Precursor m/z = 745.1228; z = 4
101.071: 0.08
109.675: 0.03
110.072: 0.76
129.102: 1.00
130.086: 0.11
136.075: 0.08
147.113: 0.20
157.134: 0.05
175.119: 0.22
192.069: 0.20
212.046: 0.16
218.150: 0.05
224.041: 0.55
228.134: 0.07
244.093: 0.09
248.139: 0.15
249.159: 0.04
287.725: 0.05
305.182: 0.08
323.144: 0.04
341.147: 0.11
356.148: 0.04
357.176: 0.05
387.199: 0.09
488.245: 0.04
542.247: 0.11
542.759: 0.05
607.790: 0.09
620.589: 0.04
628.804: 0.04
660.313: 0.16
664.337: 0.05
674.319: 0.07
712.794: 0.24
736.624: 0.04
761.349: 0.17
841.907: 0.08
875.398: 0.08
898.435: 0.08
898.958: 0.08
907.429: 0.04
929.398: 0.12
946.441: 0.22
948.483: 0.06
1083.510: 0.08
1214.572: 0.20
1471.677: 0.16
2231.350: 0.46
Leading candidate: KLNELTSSMQGHQVEIVHANTPEESAK [good, 90%]
Formula: C125H205N37O45S; Monoisotopic mass: 2976.4611 Da; Share of listed intensity explained: 49%; Backbone bonds with an ion: 10 of 26; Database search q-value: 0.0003; From protein: Probable phosphate butyryltransferase (yqiS, P54530); Protein positions: 51-77
Peaks accounted for: [(101.071, "immonium Q"), (110.072, "immonium H"), (129.102, "y1-H2O"), (130.086, "y1-NH3"), (147.113, "y1"), (218.150, "y2"), (305.182, "y3"), (323.144, "int(QGH)"), (357.176, "int(LNE)"), (542.247, "y10^2"), (660.313, "y6"), (761.349, "y7"), (841.907, "b15^2"), (875.398, "y8"), (898.435, "b16^2"), (929.398, "y9-NH3"), (946.441, "y9"), (1083.510, "y10")]

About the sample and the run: The sample was sourced from Bacillus subtilis subsp. subtilis str. 168. Sample details: strain: 168. The proteins had been digested by trypsin. The spectra were recorded on Q Exactive.